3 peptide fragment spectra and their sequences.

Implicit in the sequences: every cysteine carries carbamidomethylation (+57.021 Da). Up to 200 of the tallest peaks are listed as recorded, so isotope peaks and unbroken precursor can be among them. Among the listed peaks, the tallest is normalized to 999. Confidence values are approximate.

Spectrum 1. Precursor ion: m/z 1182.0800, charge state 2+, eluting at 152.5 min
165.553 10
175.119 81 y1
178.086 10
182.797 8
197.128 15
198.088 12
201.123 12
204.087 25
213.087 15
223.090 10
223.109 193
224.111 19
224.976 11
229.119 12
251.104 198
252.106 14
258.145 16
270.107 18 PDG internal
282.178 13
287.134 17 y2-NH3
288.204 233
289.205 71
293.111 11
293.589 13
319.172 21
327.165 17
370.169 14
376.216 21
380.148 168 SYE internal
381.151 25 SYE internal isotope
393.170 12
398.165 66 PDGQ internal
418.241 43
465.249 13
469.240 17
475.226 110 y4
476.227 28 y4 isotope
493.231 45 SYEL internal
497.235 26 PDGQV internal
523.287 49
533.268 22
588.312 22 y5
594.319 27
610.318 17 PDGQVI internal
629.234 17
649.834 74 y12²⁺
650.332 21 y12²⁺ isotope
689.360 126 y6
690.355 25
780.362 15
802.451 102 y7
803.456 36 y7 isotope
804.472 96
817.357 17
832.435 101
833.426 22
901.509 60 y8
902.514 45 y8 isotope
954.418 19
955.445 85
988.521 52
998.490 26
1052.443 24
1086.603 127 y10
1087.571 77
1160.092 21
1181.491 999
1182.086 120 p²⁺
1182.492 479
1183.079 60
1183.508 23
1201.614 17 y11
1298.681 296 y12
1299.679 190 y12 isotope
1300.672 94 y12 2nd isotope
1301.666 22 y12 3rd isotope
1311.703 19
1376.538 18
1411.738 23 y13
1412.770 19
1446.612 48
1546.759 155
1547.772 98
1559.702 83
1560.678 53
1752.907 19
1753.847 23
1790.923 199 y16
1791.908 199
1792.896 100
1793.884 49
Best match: (ac)-SSVEKSYELPDGQVITIGNER 0.85
Monoisotopic mass: 2362.1652 Da | Bond coverage: 11 of 20 | Protein's organism: Homo sapiens | Residues the ladder does not order: S1-K5, S6-E8, G12-Q13, G18-E20

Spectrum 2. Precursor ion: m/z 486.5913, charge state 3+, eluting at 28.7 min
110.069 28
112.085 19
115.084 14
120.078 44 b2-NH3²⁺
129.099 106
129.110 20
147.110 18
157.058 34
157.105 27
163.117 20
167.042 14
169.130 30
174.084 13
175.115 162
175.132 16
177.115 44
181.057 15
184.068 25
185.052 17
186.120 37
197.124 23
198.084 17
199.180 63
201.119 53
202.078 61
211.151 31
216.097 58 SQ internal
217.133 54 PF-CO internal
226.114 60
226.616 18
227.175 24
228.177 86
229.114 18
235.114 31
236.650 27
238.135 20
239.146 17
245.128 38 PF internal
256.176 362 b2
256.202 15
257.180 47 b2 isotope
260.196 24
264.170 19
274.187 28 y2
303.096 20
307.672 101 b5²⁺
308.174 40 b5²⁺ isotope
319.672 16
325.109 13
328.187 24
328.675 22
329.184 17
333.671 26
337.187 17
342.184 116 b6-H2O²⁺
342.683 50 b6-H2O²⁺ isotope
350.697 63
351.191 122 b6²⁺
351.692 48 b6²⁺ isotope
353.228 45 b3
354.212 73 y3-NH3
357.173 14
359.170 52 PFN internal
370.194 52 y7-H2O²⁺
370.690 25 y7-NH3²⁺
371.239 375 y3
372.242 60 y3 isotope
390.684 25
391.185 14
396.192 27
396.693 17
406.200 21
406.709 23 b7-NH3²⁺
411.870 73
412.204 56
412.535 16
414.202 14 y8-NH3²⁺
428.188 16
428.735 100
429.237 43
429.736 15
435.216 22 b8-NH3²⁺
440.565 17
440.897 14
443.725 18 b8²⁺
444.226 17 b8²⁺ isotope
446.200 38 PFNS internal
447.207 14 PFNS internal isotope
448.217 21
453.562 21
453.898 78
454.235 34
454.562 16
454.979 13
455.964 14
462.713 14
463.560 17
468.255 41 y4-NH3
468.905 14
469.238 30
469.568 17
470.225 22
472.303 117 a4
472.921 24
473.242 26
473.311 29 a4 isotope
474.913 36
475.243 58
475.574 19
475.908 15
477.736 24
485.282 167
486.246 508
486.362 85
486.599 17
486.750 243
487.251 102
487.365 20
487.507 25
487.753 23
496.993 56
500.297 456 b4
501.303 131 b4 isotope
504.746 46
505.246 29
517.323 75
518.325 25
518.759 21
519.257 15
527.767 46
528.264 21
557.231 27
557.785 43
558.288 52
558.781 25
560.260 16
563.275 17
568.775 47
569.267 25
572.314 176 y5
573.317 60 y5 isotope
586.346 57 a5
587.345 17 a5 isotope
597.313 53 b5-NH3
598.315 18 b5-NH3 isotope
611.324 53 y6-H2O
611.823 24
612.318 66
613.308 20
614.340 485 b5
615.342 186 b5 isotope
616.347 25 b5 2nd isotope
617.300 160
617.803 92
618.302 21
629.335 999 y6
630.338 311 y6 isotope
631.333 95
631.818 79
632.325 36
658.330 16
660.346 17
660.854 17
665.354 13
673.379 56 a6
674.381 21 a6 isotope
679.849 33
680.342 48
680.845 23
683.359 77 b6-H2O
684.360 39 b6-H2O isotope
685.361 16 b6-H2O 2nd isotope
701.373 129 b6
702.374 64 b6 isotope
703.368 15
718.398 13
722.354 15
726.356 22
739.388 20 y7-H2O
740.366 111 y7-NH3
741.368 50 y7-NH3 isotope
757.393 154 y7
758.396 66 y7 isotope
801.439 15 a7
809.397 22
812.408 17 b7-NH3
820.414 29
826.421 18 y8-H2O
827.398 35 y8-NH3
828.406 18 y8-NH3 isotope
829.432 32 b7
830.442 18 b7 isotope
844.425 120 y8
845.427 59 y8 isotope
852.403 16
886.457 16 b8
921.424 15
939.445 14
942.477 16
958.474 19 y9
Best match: RVPFNSQGSNPVR 0.99
Monoisotopic mass: 1456.7535 Da | Bond coverage: 9 of 12 | Protein's organism: Homo sapiens | Residues the ladder does not order: R1-V2, S9-N10, V12-R13

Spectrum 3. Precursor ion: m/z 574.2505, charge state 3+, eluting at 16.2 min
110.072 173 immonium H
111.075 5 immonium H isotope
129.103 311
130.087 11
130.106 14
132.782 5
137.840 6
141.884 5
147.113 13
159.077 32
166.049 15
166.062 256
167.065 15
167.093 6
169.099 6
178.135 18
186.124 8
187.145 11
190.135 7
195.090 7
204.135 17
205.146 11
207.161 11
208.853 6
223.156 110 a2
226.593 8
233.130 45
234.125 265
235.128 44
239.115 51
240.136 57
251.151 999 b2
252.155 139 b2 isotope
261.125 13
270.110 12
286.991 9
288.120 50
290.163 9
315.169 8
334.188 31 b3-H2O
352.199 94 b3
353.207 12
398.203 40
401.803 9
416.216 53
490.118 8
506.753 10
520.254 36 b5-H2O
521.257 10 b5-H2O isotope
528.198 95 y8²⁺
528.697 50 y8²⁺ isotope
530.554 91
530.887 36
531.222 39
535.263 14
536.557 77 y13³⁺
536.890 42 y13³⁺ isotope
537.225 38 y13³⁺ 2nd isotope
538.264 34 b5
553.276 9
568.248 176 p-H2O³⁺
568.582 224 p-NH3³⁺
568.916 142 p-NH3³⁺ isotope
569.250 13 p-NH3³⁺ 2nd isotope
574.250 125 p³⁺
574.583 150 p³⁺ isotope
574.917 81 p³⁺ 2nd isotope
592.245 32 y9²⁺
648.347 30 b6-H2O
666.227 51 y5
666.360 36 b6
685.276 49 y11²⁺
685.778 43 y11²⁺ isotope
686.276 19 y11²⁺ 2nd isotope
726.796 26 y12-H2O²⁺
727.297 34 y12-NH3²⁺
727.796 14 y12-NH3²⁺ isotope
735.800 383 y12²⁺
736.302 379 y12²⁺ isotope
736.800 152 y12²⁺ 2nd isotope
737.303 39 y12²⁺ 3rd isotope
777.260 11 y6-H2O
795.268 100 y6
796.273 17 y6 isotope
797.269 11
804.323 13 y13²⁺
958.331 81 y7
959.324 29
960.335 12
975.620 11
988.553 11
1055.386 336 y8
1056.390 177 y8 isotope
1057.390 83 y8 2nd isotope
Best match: IHTGEKPYECNRCG 0.90
Monoisotopic mass: 1719.7457 Da | Bond coverage: 8 of 13 | Protein's organism: Homo sapiens | Residues the ladder does not order: G4-E5, C10-G14

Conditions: Sample: Homo sapiens. Fragmentation type: HCD.